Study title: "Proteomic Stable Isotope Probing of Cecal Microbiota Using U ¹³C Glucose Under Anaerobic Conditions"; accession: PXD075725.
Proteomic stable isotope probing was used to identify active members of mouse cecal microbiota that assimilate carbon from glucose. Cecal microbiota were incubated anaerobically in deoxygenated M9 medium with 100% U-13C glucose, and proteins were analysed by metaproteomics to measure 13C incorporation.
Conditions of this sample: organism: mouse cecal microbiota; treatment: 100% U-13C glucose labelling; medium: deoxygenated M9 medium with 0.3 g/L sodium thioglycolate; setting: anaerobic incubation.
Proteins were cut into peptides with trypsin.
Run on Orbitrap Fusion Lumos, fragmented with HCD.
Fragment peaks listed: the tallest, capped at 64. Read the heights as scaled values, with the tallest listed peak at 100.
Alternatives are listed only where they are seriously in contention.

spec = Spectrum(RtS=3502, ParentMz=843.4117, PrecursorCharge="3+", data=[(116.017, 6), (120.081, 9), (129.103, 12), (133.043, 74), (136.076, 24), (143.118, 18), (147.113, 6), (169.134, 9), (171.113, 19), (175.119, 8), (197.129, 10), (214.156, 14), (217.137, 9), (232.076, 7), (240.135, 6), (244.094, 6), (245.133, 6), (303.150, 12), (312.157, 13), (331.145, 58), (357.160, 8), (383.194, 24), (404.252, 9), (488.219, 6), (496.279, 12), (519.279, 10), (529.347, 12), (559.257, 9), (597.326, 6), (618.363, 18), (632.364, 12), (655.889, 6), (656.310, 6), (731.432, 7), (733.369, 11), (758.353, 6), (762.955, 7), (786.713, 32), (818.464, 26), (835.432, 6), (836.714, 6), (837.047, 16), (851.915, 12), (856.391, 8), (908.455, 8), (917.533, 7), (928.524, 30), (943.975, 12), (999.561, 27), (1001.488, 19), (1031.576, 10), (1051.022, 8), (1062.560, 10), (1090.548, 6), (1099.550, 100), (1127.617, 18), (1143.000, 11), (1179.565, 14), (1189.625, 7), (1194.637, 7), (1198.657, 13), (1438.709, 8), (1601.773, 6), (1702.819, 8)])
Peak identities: 147.11 (y(1)), 404.25 (y(3)), 519.28 (y(4)), 632.36 (y(5)), 731.43 (y(6)), 818.46 (y(7)), 917.53 (y(8)), 1031.58 (y(9)), 1194.64 (y(10)), 1438.71 (y(12)), 1601.77 (y(13)), 1702.82 (y(14)), 851.92 (y(14)^2+), 908.46 (y(15)^2+), 943.98 (y(16)^2+), 1001.49 (y(17)^2+), 1051.02 (y(18)^2+), 1099.55 (y(19)^2+), 733.37 (y(19)^3+), 1179.57 (y(20)^2+), 786.71 (y(20)^3+), 171.11 (b(2)), 331.15 (b(3)), 129.10 (y(1)-H2O), 1090.55 (y(19)-H2O^2+), 143.12 (a(2)), 303.15 (a(3)), 169.13 (int. PV-CO), 197.13 (int. PV), 232.08 (int. AC[+57.0215]), 312.16 (int. PVD), 357.16 (int. C[+57.0215]PV), 383.19 (int. PVDA), 496.28 (int. PVDAI), 597.33 (int. PVDAIT), 133.04 (imm C(cam)), 136.08 (imm Y)
Peptide: VAC[+57.0215]PVDAITYDEYNVSVIDKEK (prob. 99%)
PTMs: carbamidomethylation on C3
Molecular formula: C111H174N26O39S
Mass error: -0.8 ppm
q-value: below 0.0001
Observed mass: 2527.213 Da
Stretches of unproven order: V1-A2, D11-E12, K20-E21